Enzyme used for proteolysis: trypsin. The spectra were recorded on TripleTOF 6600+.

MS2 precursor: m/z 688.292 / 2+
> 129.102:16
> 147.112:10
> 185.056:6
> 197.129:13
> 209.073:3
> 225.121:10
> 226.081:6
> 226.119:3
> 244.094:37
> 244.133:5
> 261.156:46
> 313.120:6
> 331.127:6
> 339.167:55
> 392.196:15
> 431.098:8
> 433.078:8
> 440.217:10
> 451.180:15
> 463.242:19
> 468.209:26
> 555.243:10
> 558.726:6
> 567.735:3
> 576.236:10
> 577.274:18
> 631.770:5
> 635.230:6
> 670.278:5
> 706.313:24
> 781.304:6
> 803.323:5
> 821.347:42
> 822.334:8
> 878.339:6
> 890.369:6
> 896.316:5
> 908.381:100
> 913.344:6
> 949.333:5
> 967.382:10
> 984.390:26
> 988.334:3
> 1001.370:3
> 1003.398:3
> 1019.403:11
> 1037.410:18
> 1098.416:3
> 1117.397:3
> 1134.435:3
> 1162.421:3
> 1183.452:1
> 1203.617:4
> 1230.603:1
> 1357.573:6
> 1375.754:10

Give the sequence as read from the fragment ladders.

The precursor's neutral mass is 1374.569 Da, given m/z 688.292 and charge 2+.

y series | from C-terminus | start H2O + H+ (19.018):
y1 147.112: +128.094 = K
y2 261.156: +114.044 = N
y3 392.196: +131.040 = M
y4 463.242: +71.046 = A
y5 577.274: +114.032 = N
y6 706.313: +129.039 = E
y7 821.347: +115.034 = D
y8 908.381: +87.034 = S
y9 1037.410: +129.029 = E
Gap between the last y ion and the whole peptide (MH+): 338.17 = a stretch that the mass alone does not identify

b ladder, read from the N-terminal end, beginning with a proton (1.007):
b? 225.121: +224.114 = a stretch that the mass alone does not identify
b? 339.167: +114.046 = N
b? 468.209: +129.042 = E
b? 555.243: +87.034 = S
b? 670.278: +115.035 = D
b? 913.344: +243.066 = perhaps D + Q, or E + N (order unknown)
b? 984.390: +71.046 = A
Delta mass, final b ion to full peptide (MH+ minus water): 373.18 = a stretch that the mass alone does not identify

Combined: {224.114}NESDENAMNK. These steps give only the mass of each gap.

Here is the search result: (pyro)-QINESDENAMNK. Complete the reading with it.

224.114: (pyro)-QI, 224.116 by calculation
The whole peptide comes to 1374.572 Da, against 1374.569 measured.

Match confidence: 0.99
Fragment annotation: y1+ at 147.112, y2+ at 261.156, y3+ at 392.196, y4+ at 463.242, y5+ at 577.274, y6+ at 706.313, y7+ at 821.347, y8+ at 908.381, y9+ at 1037.410, y10++ at 576.236, b2+ at 225.121, b3+ at 339.167, b4+ at 468.209, b5+ at 555.243, b6+ at 670.278, b8+ at 913.344, b9+ at 984.390, y1-H2O+ at 129.102, y2-NH3+ at 244.133, y7-H2O+ at 803.323, y8-H2O+ at 890.369, y9-H2O+ at 1019.403, y10-NH3+ at 1134.435, b4-NH3+ at 451.180, b7-H2O+ at 781.304, b8-NH3+ at 896.316, b9-NH3+ at 967.382, b10-NH3+ at 1098.416, a2+ at 197.129, a4+ at 440.217, int(NE-H2O) at 226.081, int(NE) at 244.094, int(NES) at 331.127